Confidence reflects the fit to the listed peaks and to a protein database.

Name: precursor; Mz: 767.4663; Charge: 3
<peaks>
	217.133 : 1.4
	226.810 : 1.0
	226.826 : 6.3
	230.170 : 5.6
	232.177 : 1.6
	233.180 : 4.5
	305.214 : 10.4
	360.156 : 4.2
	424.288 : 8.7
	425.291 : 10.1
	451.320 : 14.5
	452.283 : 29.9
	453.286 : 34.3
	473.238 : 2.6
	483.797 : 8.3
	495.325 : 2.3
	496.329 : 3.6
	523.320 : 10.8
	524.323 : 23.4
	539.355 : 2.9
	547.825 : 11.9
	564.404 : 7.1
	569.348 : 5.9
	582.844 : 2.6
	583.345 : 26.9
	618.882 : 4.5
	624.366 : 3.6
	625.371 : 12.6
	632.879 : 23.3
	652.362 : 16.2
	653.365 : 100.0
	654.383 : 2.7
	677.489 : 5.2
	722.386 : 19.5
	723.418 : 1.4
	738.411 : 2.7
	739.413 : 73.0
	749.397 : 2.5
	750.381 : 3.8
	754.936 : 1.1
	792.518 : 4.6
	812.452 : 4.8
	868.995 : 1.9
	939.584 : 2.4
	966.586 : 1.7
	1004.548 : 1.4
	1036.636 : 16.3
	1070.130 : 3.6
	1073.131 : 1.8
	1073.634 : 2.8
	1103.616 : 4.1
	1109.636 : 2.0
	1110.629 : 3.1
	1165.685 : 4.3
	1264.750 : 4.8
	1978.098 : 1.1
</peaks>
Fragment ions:
b5^2+	583.35
b6^2+	632.88
y6	1036.64
y1	451.32
b4^2+	547.83
cleaved tag	305.21
b3^2+	483.80
y2	564.40
y3	677.49
b9^2+	812.45
b6	1264.75
y4	792.52
b5	1165.69
internal PFD	360.16
b6-NH3^2+	624.37
internal PFDL	473.24
y5	939.58
b10^2+	869.00
b3	966.59
b8^2+	754.94
Sequence: [TMTpro]-NK[TMTpro]DQAVPFDLIK[TMTpro], almost certain
Modified residues: a TMTpro tag on the N-terminus, a TMTpro tag on K2 and a TMTpro tag on K12; Molecular formula: C87[13C]21H177N19[15N]6O28; Share of listed intensity explained: 28%; Bonds covered: 9 of 11; Protein: Peptidyl-dipeptidase (dcp, Q6MII6); Protein positions: 13-24; Organism: Bdellovibrio bacteriovorus

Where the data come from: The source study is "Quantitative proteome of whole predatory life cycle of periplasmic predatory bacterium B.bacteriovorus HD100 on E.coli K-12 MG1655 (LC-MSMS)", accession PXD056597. Derived from Bdellovibrio bacteriovorus HD100. Sample details: strain: HD100 and K-12 MG1655; material: cell pellet; genotype: wild type; medium: Ca/HEPES buffer. The protease used was trypsin. The data come from Orbitrap Fusion Lumos.